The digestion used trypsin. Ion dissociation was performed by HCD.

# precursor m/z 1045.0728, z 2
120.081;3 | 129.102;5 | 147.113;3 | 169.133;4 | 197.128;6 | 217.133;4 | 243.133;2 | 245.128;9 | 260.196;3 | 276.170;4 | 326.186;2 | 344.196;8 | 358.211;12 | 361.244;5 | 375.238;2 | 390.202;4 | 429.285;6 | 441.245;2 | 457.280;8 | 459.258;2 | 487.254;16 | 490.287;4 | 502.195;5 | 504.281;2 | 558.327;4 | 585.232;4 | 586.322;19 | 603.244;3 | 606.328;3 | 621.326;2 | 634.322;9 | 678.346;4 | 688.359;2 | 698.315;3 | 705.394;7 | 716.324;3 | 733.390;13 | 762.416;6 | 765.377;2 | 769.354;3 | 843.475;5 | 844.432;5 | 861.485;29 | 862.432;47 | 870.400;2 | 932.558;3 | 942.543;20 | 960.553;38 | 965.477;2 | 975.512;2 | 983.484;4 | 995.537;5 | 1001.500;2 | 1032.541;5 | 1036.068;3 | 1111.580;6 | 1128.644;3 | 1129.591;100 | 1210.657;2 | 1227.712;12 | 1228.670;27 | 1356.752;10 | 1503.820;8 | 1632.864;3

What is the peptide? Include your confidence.
VPFLEFKVPGIPSGMETLK [99%]

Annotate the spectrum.
120.081 -> F immonium, 129.102 -> y1-H2O, 147.113 -> y1, 169.133 -> a2, 197.128 -> b2, 217.133 -> internal PF-CO, 243.133 -> internal LE, 245.128 -> internal PF, 260.196 -> y2, 276.170 -> internal FK, 326.186 -> b3-H2O, 344.196 -> b3, 358.211 -> internal PFL, 361.244 -> y3, 375.238 -> internal FKV, 390.202 -> internal FLE, 429.285 -> a4, 457.280 -> b4, 487.254 -> internal PFLE, 490.287 -> y4, 502.195 -> internal PSGME, 504.281 -> internal EFKV, 558.327 -> a5, 586.322 -> b5, 603.244 -> internal PSGMET, 621.326 -> y5, 634.322 -> internal PFLEF, 678.346 -> y6, 705.394 -> a6, 733.390 -> b6, 762.416 -> internal PFLEFK, 765.377 -> y7, 843.475 -> b7-H2O, 861.485 -> b7, 862.432 -> y8, 932.558 -> a8, 942.543 -> b8-H2O, 960.553 -> b8, 975.512 -> y9, 995.537 -> y18++, 1032.541 -> y10, 1036.068 -> precursor-H2O++, 1111.580 -> y11-H2O, 1129.591 -> y11, 1210.657 -> y12-H2O, 1227.712 -> b11, 1356.752 -> y13, 1503.820 -> y14, 1632.864 -> y15